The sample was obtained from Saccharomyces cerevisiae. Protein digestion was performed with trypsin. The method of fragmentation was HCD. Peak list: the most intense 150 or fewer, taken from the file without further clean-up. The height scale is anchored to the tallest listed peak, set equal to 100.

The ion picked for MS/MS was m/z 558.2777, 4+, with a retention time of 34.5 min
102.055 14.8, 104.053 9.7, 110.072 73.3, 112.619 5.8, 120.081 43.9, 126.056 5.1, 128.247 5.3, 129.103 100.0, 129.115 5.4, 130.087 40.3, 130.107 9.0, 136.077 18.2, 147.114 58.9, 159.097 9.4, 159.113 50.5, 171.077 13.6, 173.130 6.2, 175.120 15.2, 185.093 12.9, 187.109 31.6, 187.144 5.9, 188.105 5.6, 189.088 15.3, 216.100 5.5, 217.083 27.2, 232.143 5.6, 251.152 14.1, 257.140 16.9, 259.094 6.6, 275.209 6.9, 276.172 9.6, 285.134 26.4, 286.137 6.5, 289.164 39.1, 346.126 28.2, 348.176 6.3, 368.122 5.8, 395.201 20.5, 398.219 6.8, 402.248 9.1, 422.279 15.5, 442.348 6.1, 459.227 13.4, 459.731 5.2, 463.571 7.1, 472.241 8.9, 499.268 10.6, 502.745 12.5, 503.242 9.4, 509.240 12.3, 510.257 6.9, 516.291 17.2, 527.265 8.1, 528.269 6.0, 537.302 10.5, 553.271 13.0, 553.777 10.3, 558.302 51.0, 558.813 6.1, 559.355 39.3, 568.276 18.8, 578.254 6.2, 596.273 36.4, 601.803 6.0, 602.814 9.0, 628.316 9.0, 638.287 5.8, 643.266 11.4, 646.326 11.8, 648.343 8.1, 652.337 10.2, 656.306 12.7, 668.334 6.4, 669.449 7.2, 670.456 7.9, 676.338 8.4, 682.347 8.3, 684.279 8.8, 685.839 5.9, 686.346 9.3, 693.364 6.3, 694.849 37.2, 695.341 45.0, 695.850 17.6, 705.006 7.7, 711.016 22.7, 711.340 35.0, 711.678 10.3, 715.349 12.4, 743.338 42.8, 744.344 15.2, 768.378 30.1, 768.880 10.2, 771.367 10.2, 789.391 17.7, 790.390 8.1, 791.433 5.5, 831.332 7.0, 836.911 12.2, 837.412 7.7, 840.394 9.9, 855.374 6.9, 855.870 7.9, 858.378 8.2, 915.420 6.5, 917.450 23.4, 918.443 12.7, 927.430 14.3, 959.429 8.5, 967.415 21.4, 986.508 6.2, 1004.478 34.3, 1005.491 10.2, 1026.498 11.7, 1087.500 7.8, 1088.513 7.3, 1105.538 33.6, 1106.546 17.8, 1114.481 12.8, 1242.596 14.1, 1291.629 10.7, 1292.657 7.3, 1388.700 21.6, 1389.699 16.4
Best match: VSEELHFPSVTSGAHDDFKK
ID confidence: 99%
Modifications: none | Elemental formula: C99H148N26O33 | Theoretical neutral mass: 2229.0702 Da | Mass error: +5.1 ppm | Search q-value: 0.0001 | Species: Saccharomyces cerevisiae | Measured neutral mass: 2229.082 Da
Annotated peaks: 102.055 imm(E); 110.072 imm(H); 120.081 imm(F); 129.103 y1-H2O; 130.087 y1-NH3; 130.107 y1-H2O iso1; 147.114 y1; 159.113 a2; 171.077 internal TS-H2O; 185.093 internal PS; 187.109 b2; 189.088 internal TS; 216.100 internal SGA; 217.083 internal SE; 251.152 internal LH; 257.140 internal HF-CO; 259.094 internal EE; 275.209 y2; 276.172 internal FK; 285.134 internal HF; 286.137 internal HF iso1; 346.126 internal SEE; 348.176 b6^2; 368.122 internal HDD; 395.201 y6^2; 398.219 internal LHF; 422.279 y3; 459.227 y8^2; 459.731 y8^2 iso1; 463.571 y13^3; 472.241 internal PSVTS; 502.745 y9^2; 509.240 internal EELH; 527.265 internal ELHF; 528.269 internal ELHF iso1; 537.302 y4; 553.271 y10^2; 553.777 y10^2 iso1; 602.814 y11^2; 646.326 y12^2; 652.337 y5; 685.839 b13^2; 686.346 y13-NH3^2; 694.849 y13^2; 695.341 b6; 711.016 y19^3; 768.378 y14^2; 768.880 y14^2 iso1; 771.367 y6-H2O; 789.391 y6; 790.390 y6 iso1; 836.911 y15^2; 837.412 y15^2 iso1; 917.450 y8; 1004.478 y9; 1026.498 b9; 1087.500 y10-H2O; 1088.513 y10-H2O iso1; 1105.538 y10; 1106.546 y10 iso1; 1291.629 y12; 1388.700 y13; 1389.699 y13 iso1